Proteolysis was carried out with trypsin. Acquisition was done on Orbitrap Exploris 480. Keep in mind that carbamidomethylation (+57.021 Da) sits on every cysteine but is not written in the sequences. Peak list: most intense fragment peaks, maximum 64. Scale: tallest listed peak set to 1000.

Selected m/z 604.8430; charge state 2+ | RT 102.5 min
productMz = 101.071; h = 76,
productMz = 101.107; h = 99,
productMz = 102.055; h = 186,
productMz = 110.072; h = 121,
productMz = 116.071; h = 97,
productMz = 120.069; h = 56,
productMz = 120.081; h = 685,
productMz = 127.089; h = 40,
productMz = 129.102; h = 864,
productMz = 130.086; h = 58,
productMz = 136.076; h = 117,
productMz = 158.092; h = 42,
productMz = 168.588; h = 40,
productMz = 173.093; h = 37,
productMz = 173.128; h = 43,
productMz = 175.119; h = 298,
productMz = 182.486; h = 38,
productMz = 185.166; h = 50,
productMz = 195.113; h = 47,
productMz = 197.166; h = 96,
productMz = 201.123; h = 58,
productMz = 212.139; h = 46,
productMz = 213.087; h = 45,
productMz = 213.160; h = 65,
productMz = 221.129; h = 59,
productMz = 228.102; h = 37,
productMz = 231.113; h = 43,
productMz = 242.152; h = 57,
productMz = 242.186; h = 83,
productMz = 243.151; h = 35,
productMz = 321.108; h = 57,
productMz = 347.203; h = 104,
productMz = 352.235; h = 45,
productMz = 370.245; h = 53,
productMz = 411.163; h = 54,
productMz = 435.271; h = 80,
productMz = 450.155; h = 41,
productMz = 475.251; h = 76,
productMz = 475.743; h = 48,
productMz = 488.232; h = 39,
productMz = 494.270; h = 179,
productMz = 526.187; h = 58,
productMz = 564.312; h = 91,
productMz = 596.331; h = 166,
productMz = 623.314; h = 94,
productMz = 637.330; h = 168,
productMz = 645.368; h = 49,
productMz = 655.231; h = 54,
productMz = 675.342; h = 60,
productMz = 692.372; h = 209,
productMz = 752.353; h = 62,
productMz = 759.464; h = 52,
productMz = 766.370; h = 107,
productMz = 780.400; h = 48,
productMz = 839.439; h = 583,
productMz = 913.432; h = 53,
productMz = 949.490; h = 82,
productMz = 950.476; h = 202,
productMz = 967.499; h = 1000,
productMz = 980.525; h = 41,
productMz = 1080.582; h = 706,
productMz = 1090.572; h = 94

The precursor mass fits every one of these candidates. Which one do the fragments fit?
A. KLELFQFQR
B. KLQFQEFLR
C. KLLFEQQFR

KLQFQEFLR, option B. Matching the b and y ions to the spectrum gives 4 for A, 10 for B and 4 for C.

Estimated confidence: 0.99
Assignments:
y1+	175.119
y3+	435.271
y4+	564.312
y5+	692.372
y6+	839.439
y7+	967.499
y8+	1080.582
b2+	242.186
b3+	370.245
b5+	645.368
y1-NH3+	158.092
y5-NH3+	675.342
y7-H2O+	949.490
y7-NH3+	950.476
y7-H2O++	475.251
y7-NH3++	475.743
b3-H2O+	352.235
a1+	101.107
prec-NH3++	596.331
imm. Q	101.071
imm. E	102.055
imm. F	120.081